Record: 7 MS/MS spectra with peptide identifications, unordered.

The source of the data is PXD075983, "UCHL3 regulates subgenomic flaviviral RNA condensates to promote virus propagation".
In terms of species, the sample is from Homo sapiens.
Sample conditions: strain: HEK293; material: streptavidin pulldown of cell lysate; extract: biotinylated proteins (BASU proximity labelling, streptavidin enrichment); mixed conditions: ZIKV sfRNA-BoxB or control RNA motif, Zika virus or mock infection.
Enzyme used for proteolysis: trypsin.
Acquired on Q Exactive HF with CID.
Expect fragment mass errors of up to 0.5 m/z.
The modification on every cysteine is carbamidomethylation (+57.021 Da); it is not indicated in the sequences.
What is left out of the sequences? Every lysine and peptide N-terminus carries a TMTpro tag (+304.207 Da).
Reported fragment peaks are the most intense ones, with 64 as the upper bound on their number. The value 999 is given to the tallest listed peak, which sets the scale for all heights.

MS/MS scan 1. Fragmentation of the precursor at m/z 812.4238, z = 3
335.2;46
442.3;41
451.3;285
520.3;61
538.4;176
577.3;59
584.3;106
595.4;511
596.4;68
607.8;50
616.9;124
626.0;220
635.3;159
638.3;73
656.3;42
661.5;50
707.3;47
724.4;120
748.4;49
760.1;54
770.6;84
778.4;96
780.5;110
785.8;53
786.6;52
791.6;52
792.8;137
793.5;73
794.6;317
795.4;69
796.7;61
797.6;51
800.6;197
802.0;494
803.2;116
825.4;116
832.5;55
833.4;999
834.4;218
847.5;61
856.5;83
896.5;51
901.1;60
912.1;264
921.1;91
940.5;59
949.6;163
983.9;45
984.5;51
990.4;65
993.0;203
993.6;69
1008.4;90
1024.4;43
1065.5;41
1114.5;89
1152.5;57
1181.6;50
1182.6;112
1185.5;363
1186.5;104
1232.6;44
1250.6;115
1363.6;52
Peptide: SQDPTPPSAPQEATEGSK (confidence 99%)
Species: Homo sapiens
Neutral mass: 2434.250 Da
Ion assignments: y1 at 451.3, y2 at 538.4, y3 at 595.4, y4 at 724.4, y5 at 825.4, y6 at 896.5, y9 at 1250.6, y9++ at 626.0, y10++ at 661.5, y13++ at 802.0, y15++ at 901.1, b3 at 635.3, b5 at 833.4, b8 at 1114.5, b9 at 1185.5, b12++ at 770.6, b14++ at 856.5, b15++ at 921.1, b17++ at 993.0, y4-NH3 at 707.3, y7-NH3 at 1008.4, y9-H2O at 1232.6, y9-H2O++ at 616.9, b9-H2O++ at 584.3, b14-H2O++ at 847.5, b15-H2O++ at 912.1, b16-H2O++ at 940.5, b17-H2O++ at 983.9, b16++ or y16-H2O++ at 949.6, y3 13C at 596.4, b5 13C at 834.4, b9 13C at 1186.5

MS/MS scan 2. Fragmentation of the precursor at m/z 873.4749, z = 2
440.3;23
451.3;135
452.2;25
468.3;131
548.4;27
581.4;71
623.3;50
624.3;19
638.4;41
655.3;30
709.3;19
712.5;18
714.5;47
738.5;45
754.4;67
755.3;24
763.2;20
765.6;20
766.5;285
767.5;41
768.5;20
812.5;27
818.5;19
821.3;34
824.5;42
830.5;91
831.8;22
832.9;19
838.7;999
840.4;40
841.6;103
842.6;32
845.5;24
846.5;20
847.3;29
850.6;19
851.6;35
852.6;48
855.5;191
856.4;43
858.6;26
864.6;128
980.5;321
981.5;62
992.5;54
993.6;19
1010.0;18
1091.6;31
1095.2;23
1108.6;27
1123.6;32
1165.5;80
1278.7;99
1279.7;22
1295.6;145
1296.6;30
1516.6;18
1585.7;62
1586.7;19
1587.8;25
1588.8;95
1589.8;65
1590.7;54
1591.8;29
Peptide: YLGQPEMGDK (confidence 99%)
Species: Homo sapiens
Neutral mass: 1744.935 Da
Ion assignments: y1 at 451.3, y3 at 623.3, y4 at 754.4, y6 at 980.5, y7 at 1108.6, y8 at 1165.5, y9 at 1278.7, b1 at 468.3, b2 at 581.4, b3 at 638.4, b4 at 766.5, b6 at 992.5, b7 at 1123.6, b9 at 1295.6, y7-NH3 at 1091.6, b5-H2O at 845.5, a1 at 440.3, a4 at 738.5, precursor-H2O++ at 864.6, y1 13C at 452.2, y3 13C at 624.3, y4 13C at 755.3, b4 13C at 767.5, y6 13C at 981.5, b6 13C at 993.6, y9 13C at 1279.7, b9 13C at 1296.6

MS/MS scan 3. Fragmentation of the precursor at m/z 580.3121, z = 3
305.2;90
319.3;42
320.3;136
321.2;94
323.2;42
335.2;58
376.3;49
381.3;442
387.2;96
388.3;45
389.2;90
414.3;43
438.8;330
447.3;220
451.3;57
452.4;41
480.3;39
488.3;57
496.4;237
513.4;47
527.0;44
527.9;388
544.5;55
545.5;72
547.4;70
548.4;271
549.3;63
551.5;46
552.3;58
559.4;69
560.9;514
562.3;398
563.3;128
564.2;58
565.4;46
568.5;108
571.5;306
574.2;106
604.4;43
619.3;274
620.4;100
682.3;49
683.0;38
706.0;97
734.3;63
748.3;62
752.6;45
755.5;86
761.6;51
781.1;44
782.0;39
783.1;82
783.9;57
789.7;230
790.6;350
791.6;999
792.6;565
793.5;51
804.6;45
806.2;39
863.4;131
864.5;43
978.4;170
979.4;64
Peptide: AGADEDDKGPR (confidence 99%)
Species: Homo sapiens
Neutral mass: 1737.914 Da
Ion assignments: y4 at 761.6, y4++ at 381.3, y5++ at 438.8, y6++ at 496.4, y7++ at 560.9, b1 at 376.3, b4 at 619.3, b5 at 748.3, b6 at 863.4, b7 at 978.4, b8++ at 706.0, b10++ at 783.1, b4 13C at 620.4, b6 13C at 864.5, b7 13C at 979.4

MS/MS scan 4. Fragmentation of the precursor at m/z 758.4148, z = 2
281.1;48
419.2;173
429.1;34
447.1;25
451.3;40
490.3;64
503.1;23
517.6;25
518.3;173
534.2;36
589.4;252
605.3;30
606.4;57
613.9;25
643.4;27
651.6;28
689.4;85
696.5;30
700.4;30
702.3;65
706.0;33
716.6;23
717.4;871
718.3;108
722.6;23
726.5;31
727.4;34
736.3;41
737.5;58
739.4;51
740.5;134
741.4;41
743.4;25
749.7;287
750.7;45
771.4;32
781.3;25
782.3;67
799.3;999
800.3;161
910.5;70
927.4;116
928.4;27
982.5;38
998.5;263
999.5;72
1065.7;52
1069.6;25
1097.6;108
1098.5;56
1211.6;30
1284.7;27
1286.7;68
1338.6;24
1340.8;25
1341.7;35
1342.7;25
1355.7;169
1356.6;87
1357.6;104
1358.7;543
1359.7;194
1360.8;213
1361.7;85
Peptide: NVAQPPASSQGR (confidence 99%)
Species: Homo sapiens
Neutral mass: 1514.815 Da
Ion assignments: y4 at 447.1, y5 at 534.2, y6 at 605.3, y7 at 702.3, y8 at 799.3, y9 at 927.4, y10 at 998.5, y11 at 1097.6, b1 at 419.2, b2 at 518.3, b3 at 589.4, b4 at 717.4, b7 at 982.5, b8 at 1069.6, b10 at 1284.7, b11 at 1341.7, y8-H2O at 781.3, y8-NH3 at 782.3, y9-NH3 at 910.5, b4-NH3 at 700.4, a2 at 490.3, a4 at 689.4, b4 13C at 718.3, y8 13C at 800.3, y9 13C at 928.4, y10 13C at 999.5, y11 13C at 1098.5, b11 13C at 1342.7

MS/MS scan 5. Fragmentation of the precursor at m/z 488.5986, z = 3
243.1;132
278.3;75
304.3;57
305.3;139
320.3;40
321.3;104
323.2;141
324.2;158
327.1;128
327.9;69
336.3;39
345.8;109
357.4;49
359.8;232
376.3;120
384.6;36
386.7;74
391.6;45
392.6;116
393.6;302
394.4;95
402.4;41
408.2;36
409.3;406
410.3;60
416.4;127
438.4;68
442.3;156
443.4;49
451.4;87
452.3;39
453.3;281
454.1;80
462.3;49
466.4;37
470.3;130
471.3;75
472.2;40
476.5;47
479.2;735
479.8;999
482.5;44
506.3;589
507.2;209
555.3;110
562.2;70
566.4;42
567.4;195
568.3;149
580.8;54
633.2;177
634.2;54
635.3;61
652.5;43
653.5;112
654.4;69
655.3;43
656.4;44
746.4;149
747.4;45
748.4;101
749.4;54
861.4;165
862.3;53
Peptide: HLYLAEEER (confidence 90%)
Species: Homo sapiens
Neutral mass: 1462.774 Da
Ion assignments: y2 at 304.3, y4 at 562.2, y5 at 633.2, y6 at 746.4, b1 at 442.3, b2 at 555.3, b3++ at 359.8, b4++ at 416.4, b7++ at 580.8, b1 13C at 443.4, y5 13C at 634.2, y6 13C at 747.4

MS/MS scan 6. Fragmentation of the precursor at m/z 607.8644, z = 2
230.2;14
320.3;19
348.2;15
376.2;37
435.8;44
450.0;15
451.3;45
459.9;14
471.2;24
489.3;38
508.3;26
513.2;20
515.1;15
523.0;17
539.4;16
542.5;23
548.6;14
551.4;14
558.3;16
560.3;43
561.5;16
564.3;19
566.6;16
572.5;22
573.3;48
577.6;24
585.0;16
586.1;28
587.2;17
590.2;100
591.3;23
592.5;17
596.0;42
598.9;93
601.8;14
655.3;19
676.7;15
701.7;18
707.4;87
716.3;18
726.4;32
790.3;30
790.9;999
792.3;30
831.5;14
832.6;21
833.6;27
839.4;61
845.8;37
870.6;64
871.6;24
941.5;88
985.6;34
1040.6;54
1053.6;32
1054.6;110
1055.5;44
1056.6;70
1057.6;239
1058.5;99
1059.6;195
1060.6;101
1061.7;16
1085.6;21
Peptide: ALAFYAVR (confidence 90%)
Species: Homo sapiens
Neutral mass: 1213.714 Da
Ion assignments: y4 at 508.3, y6 at 726.4, y7 at 839.4, b1 at 376.2, b2 at 489.3, b3 at 560.3, b4 at 707.4, b5 at 870.6, b6 at 941.5, b7 at 1040.6, b2-H2O at 471.2, b3-H2O at 542.5, precursor-H2O++ at 598.9, b3 13C at 561.5, b5 13C at 871.6

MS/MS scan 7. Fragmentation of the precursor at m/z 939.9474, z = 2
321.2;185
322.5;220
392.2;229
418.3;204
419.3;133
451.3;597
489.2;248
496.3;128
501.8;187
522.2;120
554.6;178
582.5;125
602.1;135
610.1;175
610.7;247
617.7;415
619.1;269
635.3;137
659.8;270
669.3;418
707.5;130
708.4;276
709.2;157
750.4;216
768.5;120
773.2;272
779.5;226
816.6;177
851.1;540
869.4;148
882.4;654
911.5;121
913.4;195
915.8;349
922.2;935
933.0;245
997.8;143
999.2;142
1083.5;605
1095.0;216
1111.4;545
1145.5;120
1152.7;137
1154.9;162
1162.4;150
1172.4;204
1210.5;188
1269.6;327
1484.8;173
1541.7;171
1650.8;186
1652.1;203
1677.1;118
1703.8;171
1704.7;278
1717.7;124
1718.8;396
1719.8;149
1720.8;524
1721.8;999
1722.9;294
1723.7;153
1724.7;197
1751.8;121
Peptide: GGYSVNGGSGENTYGR (confidence 99%)
Neutral mass: 1877.880 Da
Ion assignments: y4 at 496.3, y11 at 1111.4, y12 at 1210.5, b4 at 669.3, b5 at 768.5, b6 at 882.4, b9 at 1083.5, b11 at 1269.6, b13 at 1484.8, b15 at 1704.7, b5-H2O at 750.4, a7 at 911.5